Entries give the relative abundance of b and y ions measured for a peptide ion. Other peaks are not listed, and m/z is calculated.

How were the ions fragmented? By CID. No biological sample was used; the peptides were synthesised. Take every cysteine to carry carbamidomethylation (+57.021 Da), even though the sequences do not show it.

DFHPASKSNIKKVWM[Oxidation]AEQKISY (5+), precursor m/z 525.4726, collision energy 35
182.081 -> 29 [y1]
200.584 -> 2 [b3++]
249.111 -> 1 [b4++]
255.650 -> 1 [y4++]
261.798 -> 1 [b7+++]
263.103 -> 13 [b2]
269.113 -> 33 [y2]
284.629 -> 2 [b5++]
319.679 -> 3 [y5++]
328.145 -> 2 [b6++]
366.517 -> 5 [b10+++]
382.197 -> 24 [y3]
384.200 -> 5 [y6++]
392.193 -> 4 [b7++]
400.162 -> 34 [b3]
409.216 -> 6 [b11+++]
419.719 -> 6 [y7++]
451.914 -> 7 [b12+++]
466.908 -> 13 [y11+++]
493.237 -> 64 [y8++]
509.606 -> 41 [y12+++]
510.292 -> 46 [y4]
546.963 -> 12 [b14+++]
547.301 -> 12 [y13+++]
549.272 -> 11 [b10++]
568.251 -> 11 [b5]
585.315 -> 100 [y14+++]
595.975 -> 24 [b15+++]
613.320 -> 15 [b11++]
614.326 -> 31 [y15+++]
619.654 -> 22 [b16+++]
638.351 -> 90 [y5]
655.283 -> 9 [b6]
657.024 -> 22 [y16+++]
662.668 -> 26 [b17+++]
677.367 -> 9 [b12++]
686.035 -> 19 [y17+++]
699.858 -> 20 [y11++]
709.714 -> 11 [y18+++]
726.902 -> 9 [b13++]
742.065 -> 49 [y19+++]
748.053 -> 55 [b19+++]
763.905 -> 5 [y12++]
767.393 -> 20 [y6]
783.378 -> 2 [b7]
785.747 -> 3 [b20+++]
787.751 -> 3 [y20+++]
814.758 -> 1 [b21+++]
820.447 -> 3 [y13++]
836.774 -> 1 [y21+++]
838.430 -> 14 [y7]
870.410 -> 4 [b8]
877.469 -> 2 [y14++]
893.459 -> 2 [b15++]
920.985 -> 2 [y15++]
928.977 -> 1 [b16++]
984.453 -> 1 [b9]
985.466 -> 1 [y8]
993.499 -> 1 [b17++]
1028.548 -> 1 [y17++]
1057.528 -> 3 [b18++]
1097.537 -> 1 [b10]
1112.593 -> 1 [y19++]
1121.576 -> 1 [b19++]
1171.545 -> 1 [y9]
1225.632 -> 1 [b11]
1270.614 -> 1 [y10]

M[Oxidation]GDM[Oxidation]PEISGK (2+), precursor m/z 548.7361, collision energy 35
204.134 -> 10 [y2]
205.064 -> 13 [b2]
267.150 -> 1 [y5++]
291.166 -> 73 [y3]
315.676 -> 2 [y6++]
320.091 -> 17 [b3]
404.250 -> 36 [y4]
446.708 -> 11 [y8++]
467.126 -> 49 [b4]
475.218 -> 5 [y9++]
533.293 -> 28 [y5]
564.179 -> 1 [b5]
630.346 -> 100 [y6]
693.222 -> 18 [b6]
777.381 -> 42 [y7]
806.306 -> 40 [b7]
892.408 -> 15 [y8]
893.338 -> 13 [b8]
949.430 -> 18 [y9]
950.359 -> 10 [b9]

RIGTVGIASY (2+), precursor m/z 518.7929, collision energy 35
182.081 -> 34 [y1]
269.113 -> 52 [y2]
270.192 -> 6 [b2]
292.679 -> 1 [b6++]
327.214 -> 1 [b3]
340.150 -> 43 [y3]
349.221 -> 4 [b7++]
384.740 -> 16 [b8++]
428.256 -> 52 [b9++]
428.262 -> 52 [b4]
453.234 -> 2 [y4]
510.256 -> 85 [y5]
527.330 -> 14 [b5]
584.352 -> 6 [b6]
609.324 -> 4 [y6]
697.436 -> 100 [b7]
710.372 -> 1 [y7]
767.393 -> 2 [y8]
768.473 -> 86 [b8]
855.505 -> 52 [b9]
880.477 -> 1 [y9]

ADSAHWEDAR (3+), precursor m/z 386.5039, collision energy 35
175.119 -> 1 [y1]
181.095 -> 1 [y3++]
187.071 -> 14 [b2]
246.156 -> 2 [y2]
274.103 -> 1 [b3]
334.643 -> 1 [b6++]
338.656 -> 3 [y5++]
345.140 -> 1 [b4]
361.183 -> 5 [y3]
399.164 -> 1 [b7++]
407.186 -> 8 [y6++]
442.704 -> 5 [y7++]
456.678 -> 1 [b8++]
482.199 -> 1 [b5]
486.220 -> 100 [y8++]
490.226 -> 2 [y4]
492.196 -> 1 [b9++]
543.734 -> 13 [y9++]
668.279 -> 1 [b6]
676.305 -> 1 [y5]
797.321 -> 1 [b7]
813.364 -> 1 [y6]

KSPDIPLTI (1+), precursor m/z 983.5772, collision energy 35
313.187 -> 1 [b3]
346.234 -> 1 [y3]
428.214 -> 8 [b4]
443.286 -> 66 [y4]
541.298 -> 100 [b5]
556.370 -> 29 [y5]
638.351 -> 5 [b6]
671.397 -> 1 [y6]
751.435 -> 25 [b7]
768.450 -> 69 [y7]
852.483 -> 54 [b8]
855.482 -> 23 [y8]